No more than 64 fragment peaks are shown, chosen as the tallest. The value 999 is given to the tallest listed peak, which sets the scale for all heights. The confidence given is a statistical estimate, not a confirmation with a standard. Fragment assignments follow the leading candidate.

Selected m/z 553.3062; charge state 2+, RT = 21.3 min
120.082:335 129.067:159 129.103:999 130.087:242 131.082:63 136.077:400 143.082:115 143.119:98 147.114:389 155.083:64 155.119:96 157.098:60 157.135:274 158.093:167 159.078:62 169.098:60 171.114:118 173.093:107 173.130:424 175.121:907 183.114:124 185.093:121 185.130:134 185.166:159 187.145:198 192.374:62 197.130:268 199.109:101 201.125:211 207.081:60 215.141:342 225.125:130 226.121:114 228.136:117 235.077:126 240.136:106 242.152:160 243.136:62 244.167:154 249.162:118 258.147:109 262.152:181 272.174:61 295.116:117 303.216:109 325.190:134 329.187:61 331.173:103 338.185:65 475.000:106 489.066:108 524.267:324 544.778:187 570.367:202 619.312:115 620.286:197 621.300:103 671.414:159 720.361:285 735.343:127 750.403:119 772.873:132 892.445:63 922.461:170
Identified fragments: 147.114 y1 | 570.367 y5 | 671.414 y6 | 235.077 b2 | 129.103 y1-18 | 130.087 y1-17 | 207.081 a2 | 544.778 p-17^2+
Assignment: M(+15.99)STVTPNIVK
Assignment confidence: 90%
Other contenders: n/a
Chemical formula: C47H84N12O16S | Monoisotopic mass: 1104.5849 Da | Mass error: +11.7 ppm | Bond coverage: 4 of 9 | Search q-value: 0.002 | From protein: Tubulin monoglutamylase TTLL4 (TTLL4, Q14679) | Species: Homo sapiens | Neutral mass: 1104.598 Da | Residues whose order the peaks leave open: M1-S2, T3-V4, P6-V9

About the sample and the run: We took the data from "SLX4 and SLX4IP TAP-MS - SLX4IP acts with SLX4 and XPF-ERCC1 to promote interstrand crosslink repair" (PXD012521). In terms of species, the sample is from Homo sapiens. The sample: strain: HEK293T; material: cells; genotype: stable expression of C-terminal SFB-tagged SLX4IP; treatment: untreated; extract: tandem affinity purification (streptavidin and S-protein beads). For digestion, trypsin was used. The mass spectrometer used was Q Exactive, with HCD as the fragmentation method.